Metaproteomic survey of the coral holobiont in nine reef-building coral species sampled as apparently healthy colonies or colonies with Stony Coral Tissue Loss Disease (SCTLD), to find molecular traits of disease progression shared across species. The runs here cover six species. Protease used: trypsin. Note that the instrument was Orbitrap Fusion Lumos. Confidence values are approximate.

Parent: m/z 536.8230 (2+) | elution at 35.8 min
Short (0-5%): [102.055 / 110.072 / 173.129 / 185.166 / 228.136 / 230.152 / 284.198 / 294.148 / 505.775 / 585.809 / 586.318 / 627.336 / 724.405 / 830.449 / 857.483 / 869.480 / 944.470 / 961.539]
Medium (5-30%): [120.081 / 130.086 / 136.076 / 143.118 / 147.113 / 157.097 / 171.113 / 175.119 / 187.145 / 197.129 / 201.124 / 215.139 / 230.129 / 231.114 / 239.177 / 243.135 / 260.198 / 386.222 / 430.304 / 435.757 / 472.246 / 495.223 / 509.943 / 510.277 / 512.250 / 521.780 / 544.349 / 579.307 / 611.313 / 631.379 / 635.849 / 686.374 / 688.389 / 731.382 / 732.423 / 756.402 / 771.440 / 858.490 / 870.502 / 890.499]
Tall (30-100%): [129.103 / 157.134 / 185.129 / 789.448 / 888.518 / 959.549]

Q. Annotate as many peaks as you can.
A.
129.103 → y1-H2O
130.086 → y1-NH3
143.118 → int. AV-CO
147.113 → y1
157.097 → int. VG
157.134 → a2
171.113 → int. AV
185.129 → b2
228.136 → int. AVG
260.198 → y2
284.198 → b3
386.222 → y8-H2O²⁺
430.304 → y4
435.757 → y9-H2O²⁺
544.349 → y5
631.379 → y6
732.423 → y7
771.440 → y8-H2O
789.448 → y8
870.502 → y9-H2O
888.518 → y9
959.549 → y10

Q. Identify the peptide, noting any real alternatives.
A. LAVGTSNGLLK
Posterior probability: 99%

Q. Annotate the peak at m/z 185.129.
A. m/z 185.129: b2, the first 2 residues (LA), charge 1+.